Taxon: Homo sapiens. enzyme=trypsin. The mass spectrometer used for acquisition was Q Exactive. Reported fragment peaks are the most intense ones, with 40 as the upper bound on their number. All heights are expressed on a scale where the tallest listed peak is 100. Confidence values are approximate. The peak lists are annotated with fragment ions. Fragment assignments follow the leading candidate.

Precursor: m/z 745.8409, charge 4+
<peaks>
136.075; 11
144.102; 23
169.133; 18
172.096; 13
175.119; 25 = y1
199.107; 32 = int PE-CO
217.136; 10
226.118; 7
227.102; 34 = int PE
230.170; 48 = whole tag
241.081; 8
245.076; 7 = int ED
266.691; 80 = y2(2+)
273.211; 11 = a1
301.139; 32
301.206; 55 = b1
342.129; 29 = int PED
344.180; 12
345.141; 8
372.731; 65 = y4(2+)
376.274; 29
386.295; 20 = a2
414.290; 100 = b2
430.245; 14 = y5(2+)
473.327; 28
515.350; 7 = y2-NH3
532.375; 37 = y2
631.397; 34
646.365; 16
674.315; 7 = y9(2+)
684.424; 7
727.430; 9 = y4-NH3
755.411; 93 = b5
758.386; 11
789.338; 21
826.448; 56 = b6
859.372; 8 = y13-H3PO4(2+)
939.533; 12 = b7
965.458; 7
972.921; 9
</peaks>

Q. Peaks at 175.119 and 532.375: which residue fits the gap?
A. Observed difference: 357.256. Matching residue: lysine (K) with a TMT 6/10/11-plex tag. Residue mass: 357.258.

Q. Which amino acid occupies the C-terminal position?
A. R, arginine.

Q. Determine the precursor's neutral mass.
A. 2979.334 Da, calculated as (m/z − 1.00728) × 4.

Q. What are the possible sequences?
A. [+229.1629]-AIPEDAIPEES[+79.9663]GDEDEDDPDK[+229.1629]R (prob. 0.99)

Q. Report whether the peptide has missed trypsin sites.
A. 1 missed, following K21.

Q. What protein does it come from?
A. Histone deacetylase 1 (HDAC1, Q13547), residues 383 to 404.

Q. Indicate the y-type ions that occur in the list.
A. y1, y2, y4, y5 and y9.

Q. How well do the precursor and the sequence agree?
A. Theoretical m/z 745.8392; mass error +2.3 ppm.